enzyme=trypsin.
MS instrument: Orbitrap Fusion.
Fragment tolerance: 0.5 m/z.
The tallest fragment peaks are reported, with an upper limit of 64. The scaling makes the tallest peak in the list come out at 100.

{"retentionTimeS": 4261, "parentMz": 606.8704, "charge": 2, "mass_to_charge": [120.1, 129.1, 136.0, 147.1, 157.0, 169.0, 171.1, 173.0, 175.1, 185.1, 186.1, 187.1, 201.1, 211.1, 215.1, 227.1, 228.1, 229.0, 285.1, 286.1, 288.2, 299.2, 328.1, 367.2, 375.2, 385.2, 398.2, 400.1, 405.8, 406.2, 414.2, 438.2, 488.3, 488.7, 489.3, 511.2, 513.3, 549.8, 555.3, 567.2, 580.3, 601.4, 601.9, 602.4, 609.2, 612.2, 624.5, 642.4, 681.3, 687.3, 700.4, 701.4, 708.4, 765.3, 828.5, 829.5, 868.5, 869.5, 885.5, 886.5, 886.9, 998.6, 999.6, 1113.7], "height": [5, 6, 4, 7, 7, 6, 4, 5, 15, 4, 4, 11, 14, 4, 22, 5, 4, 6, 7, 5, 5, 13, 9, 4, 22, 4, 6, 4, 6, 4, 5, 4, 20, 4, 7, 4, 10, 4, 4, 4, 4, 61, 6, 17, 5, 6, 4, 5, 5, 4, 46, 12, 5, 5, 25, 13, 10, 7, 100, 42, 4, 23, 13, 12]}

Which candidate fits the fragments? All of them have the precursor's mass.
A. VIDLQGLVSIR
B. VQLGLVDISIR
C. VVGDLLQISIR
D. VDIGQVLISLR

D, peptide VDIGQVLISLR.

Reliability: 0.99
What each peak is:
y1: 175.1
a2: 187.1
b2: 215.1
y2: 288.2
b3: 328.1
b4-18: 367.2
y3: 375.2
b4: 385.2
y4: 488.3
b5: 513.3
y5: 601.4
b6: 612.2
y6: 700.4
y6 M+1: 701.4
b7-17: 708.4
y7: 828.5
y7 M+1: 829.5
y8-17: 868.5
y8-17 M+1: 869.5
y8: 885.5
y8 M+1: 886.5
y9: 998.6
y9 M+1: 999.6
y10: 1113.7